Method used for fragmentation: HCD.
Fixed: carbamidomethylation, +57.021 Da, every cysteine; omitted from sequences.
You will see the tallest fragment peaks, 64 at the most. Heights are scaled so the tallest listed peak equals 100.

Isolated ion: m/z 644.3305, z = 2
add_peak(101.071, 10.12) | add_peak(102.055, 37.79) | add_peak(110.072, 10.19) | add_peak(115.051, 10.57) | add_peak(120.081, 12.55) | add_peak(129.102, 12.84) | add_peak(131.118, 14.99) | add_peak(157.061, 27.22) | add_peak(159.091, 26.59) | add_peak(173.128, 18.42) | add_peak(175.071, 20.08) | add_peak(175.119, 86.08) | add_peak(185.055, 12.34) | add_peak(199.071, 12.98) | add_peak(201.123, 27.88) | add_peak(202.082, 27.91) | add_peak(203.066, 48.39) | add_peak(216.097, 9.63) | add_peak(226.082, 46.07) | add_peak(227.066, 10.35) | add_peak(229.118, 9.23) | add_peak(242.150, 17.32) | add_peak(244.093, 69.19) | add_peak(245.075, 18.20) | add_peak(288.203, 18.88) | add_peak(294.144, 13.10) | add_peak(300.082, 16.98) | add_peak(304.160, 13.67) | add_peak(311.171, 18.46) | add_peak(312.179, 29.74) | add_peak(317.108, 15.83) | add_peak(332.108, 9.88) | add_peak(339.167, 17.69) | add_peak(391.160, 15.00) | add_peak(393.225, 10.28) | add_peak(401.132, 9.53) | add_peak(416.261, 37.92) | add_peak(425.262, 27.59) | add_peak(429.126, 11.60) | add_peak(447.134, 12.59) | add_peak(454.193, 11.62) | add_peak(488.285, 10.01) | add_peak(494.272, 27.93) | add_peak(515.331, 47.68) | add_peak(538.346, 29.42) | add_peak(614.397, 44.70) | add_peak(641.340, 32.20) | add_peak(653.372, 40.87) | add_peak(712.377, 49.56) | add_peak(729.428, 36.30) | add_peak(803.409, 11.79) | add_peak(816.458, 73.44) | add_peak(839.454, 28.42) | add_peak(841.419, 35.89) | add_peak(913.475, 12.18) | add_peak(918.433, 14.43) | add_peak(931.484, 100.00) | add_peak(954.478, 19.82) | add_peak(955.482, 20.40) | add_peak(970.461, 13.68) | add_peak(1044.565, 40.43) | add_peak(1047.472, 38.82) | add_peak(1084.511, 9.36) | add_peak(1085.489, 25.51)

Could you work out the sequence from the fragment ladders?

Precursor (2+) at m/z 644.3305: neutral mass 1286.646 Da.

From the C-terminus, the y series, with water plus one proton (19.018) as its origin:
y1 175.119: +156.101 = R
y2 288.203: +113.084 = L/I
y3 416.261: +128.058 = Q
y4 515.331: +99.070 = V
y5 614.397: +99.066 = V
y6 729.428: +115.031 = D
y7 816.458: +87.030 = S
y8 931.484: +115.026 = D
y9 1044.565: +113.081 = L/I
From: last y ion; to: whole peptide (MH+); difference: 243.09 = possibly D + Q, or E + N, or G + W (order not shown)

Partial sequence: {243.09}LDSDVVQLR. L = Leu or Ile.

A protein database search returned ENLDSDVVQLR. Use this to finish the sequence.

Gap 243.09 -> EN (243.086)
Its calculated mass is 1286.647 Da, and the precursor gives 1286.646.

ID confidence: 0.99
Annotation:
931.484	y8
175.119	y1
816.458	y7
244.093	b2
515.331	y4
226.082	b2-H2O
614.397	y5
1044.565	y9
416.261	y3
102.055	a1
729.428	y6
201.123	LD-CO internal
288.203	y2
339.167	b3-H2O
242.150	QL internal
913.475	y8-H2O
454.193	b4-H2O
227.066	b2-NH3
101.071	imm(Q)
216.097	a2
229.118	LD internal
Probable co-eluting peptide: SDEDWDIIHR, charge 2, m/z 643.29; its peaks: b2 203.066, y2 312.179, b3 332.108, y3 425.262, b4 447.134, y4 538.346, y5 653.372, y6 839.454, y7 954.478